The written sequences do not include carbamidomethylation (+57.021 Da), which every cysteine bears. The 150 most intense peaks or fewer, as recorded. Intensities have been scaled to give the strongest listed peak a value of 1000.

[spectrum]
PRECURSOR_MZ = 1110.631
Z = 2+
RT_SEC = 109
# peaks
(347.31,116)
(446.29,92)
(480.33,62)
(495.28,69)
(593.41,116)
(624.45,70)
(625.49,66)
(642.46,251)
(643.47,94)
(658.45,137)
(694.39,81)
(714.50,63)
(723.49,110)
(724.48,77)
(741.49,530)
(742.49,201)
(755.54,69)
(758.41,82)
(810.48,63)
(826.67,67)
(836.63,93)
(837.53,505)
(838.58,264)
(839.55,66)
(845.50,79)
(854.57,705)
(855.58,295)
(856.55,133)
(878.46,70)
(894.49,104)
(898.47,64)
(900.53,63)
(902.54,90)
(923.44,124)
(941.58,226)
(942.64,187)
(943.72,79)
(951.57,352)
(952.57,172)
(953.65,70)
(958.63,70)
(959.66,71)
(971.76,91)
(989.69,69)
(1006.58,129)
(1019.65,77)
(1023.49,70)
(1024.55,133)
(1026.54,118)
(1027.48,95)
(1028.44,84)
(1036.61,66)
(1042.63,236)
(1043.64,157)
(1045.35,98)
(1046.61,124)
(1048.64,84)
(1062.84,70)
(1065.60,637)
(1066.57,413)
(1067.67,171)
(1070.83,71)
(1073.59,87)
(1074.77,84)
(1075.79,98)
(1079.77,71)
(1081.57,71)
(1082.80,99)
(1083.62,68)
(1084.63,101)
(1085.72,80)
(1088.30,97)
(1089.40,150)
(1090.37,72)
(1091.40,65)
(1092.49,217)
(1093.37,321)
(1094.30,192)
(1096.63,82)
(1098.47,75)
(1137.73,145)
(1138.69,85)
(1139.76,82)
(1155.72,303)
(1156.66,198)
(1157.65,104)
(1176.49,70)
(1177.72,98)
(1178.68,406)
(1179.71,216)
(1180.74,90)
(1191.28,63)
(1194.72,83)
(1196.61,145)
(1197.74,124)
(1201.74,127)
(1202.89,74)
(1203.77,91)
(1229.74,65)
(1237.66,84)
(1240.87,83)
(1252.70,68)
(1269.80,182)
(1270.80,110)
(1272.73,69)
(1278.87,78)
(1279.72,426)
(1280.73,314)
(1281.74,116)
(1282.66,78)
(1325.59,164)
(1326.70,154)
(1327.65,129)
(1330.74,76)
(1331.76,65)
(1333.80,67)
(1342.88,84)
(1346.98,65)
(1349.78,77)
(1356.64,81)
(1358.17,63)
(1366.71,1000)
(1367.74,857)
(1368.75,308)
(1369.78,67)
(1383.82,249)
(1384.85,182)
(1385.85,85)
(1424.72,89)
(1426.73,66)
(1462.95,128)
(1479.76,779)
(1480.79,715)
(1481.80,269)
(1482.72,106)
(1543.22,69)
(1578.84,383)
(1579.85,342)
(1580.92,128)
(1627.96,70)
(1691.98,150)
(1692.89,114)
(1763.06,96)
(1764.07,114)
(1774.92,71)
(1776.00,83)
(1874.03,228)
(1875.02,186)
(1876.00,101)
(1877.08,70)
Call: KDTIALVISTLNNPFFVSLK
Certainty: near certain
Alternatives: n/a
Modified residues: none; Chemical formula: C104H170N24O29; Share of listed intensity explained: 56%; Cleavages seen: 14 of 19; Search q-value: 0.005; Peptide ends: one end was not made by the enzyme
Fragment annotation:
1366.71 → y12
1367.74 → y12 iso1
1479.76 → y13
854.57 → b8
1065.60 → y9
741.49 → b7
837.53 → y7
1279.72 → y11
1066.57 → y9 iso1
1178.68 → y10
1578.84 → y14
951.57 → y8
1579.85 → y14 iso1
1280.73 → y11 iso1
1155.72 → b11
855.58 → b8 iso1
838.58 → y7 iso1
642.46 → b6
1383.82 → b13
1042.63 → b10
1874.03 → b17
941.58 → b9
1179.71 → y10 iso1
742.49 → b7 iso1
1156.66 → b11 iso1
1875.02 → b17 iso1
1384.85 → b13 iso1
1269.80 → b12
952.57 → y8 iso1
1043.64 → b10 iso1
1691.98 → y15
1137.73 → b11-H2O
1024.55 → b10-H2O
1046.61 → y19++
347.31 → y3
593.41 → y5
1764.07 → y16 iso1
1692.89 → y15 iso1
723.49 → b7-H2O
1270.80 → b12 iso1
1763.06 → y16
643.47 → b6 iso1
836.63 → b8-H2O
446.29 → y4
1776.00 → b16 iso1
1349.78 → y12-NH3
1774.92 → b16
624.45 → b6-H2O
1627.96 → b15
1252.70 → b12-NH3
826.67 → a8

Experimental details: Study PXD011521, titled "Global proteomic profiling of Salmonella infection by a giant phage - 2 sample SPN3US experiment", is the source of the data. The digesting enzyme was trypsin. MS instrument: LTQ Orbitrap Velos. Expect fragment mass errors of up to 0.5 m/z.